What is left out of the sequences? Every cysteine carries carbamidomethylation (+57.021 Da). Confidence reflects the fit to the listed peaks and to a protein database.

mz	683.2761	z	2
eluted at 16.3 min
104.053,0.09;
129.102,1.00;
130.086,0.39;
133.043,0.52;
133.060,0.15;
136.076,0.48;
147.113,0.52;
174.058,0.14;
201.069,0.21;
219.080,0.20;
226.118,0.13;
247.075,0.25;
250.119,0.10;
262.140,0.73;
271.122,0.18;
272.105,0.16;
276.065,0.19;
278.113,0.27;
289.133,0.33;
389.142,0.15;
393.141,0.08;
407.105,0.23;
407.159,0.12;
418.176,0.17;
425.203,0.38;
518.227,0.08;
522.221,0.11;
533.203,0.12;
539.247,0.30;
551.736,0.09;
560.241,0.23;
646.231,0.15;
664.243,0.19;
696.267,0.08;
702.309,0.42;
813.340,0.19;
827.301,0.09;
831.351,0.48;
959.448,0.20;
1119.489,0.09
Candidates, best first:
1. MDCKEYNYDK [almost certain]
Modifications: only the fixed ones
Chemical formula: C57H84N14O21S2
Calculated mass: 1364.5377 Da
Precursor error: -0.0 ppm
Matched intensity: 87%
Measured neutral mass: 1364.538 Da
Fragment matches: {"104.05": "immonium M", "129.10": "y1-H2O+", "130.09": "y1-NH3+", "133.04": "immonium C(cam)", "136.08": "immonium Y", "147.11": "y1+", "219.08": "a2+", "247.08": "b2+", "250.12": "int(YN-CO)", "262.14": "y2+", "276.07": "int(DC)", "278.11": "int(YN)", "289.13": "int(CK)", "389.14": "int(EYN-H2O)", "393.14": "int(NYD)", "407.11": "b3+", "407.16": "int(EYN)", "418.18": "int(CKE)", "425.20": "y3+", "522.22": "y4-NH3+", "533.20": "int(DCKE)", "539.25": "y4+", "560.24": "y8++", "646.23": "b5-H2O+", "664.24": "b5+", "702.31": "y5+", "813.34": "y6-H2O+", "827.30": "b6+", "831.35": "y6+", "959.45": "y7+"}

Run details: Conditions of this sample: run type: standard. Fragmentation = HCD. Material: synthetic peptides.